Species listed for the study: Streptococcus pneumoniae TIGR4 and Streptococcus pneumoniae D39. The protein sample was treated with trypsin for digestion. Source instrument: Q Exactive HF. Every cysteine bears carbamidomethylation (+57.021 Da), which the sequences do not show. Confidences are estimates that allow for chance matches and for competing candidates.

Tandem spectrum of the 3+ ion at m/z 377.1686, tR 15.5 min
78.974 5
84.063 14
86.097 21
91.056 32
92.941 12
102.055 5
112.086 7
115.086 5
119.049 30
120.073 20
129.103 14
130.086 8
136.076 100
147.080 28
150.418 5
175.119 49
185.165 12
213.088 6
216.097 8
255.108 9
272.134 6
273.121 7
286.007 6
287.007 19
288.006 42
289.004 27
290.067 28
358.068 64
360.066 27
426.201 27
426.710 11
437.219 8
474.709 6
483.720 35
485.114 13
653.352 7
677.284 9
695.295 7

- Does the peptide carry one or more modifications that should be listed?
  Modifications to report: none.

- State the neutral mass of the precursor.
  1128.484 Da = 3 × (m/z − 1.00728).

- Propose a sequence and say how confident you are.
  YDREEFDR (0.99)

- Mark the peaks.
  m/z 136.076: Imm-Y
m/z 175.119: y1
m/z 483.720: y7(2+)
m/z 426.201: y6(2+)
m/z 677.284: y5-H2O
m/z 437.219: y3
m/z 273.121: y2-NH3
m/z 112.086: Imm-R-NH3
m/z 695.295: y5
m/z 272.134: y2-H2O
m/z 474.709: y7-H2O(2+)
m/z 102.055: Imm-E

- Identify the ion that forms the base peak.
  m/z 136.076, ion Imm-Y, the immonium ion of tyrosine.

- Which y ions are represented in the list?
  y1, y3, y5, y6 and y7.